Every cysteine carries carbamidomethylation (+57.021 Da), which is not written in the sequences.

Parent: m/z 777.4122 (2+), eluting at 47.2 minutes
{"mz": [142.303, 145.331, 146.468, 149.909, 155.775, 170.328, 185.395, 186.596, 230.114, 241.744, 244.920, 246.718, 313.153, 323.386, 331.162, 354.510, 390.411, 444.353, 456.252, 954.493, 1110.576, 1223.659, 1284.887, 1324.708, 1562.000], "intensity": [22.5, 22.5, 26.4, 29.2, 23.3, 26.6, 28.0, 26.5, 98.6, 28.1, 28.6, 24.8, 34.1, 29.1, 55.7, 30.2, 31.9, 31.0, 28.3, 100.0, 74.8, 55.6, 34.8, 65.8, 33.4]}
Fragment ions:
  954.49 y8
  1110.58 y10
  1223.66 y11
  1324.71 y12
  230.11 b2
  331.16 b3
  313.15 b3-H2O
Sequence: TQTLGVTQNYSTLK
Probability correct: 0.90
Could also be: none in contention
Mods: none
Elemental formula: C67H112N18O24
Mass error: +0.1 ppm
Bond coverage: 4 of 13
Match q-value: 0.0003
Protein match: Coatomer subunit beta' (PBANKA_0415500, A0A509AFQ6)
Protein's organism: Plasmodium berghei
Order not shown by the fragments: T1-Q2, G5-V6, T7-K14

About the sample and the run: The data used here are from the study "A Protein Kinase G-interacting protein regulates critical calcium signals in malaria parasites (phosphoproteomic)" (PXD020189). Source species: Plasmodium berghei ANKA. The sample: strain: ANKA. Peptides were generated by digestion with trypsin. What were the spectra measured on? Orbitrap Fusion Lumos.